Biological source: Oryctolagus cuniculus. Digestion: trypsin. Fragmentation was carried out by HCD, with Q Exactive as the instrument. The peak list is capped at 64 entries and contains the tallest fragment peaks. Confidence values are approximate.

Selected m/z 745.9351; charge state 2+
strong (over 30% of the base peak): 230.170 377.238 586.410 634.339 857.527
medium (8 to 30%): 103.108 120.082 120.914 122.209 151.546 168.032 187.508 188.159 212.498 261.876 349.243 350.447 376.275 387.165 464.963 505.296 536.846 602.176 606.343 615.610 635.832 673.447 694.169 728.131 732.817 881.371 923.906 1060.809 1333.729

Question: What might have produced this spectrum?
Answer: {"(+229.16)-FQEPSSPIK(+229.16)": "firm, 99%"}

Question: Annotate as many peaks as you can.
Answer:
intact tag 230.170
y6 857.527
b1 377.238
y3 586.410
b3 634.339
y1 376.275
a3 606.343
a1 349.243
b2 505.296
y4 673.447
immonium F 120.082

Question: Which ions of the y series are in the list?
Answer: y1, y3, y4 and y6.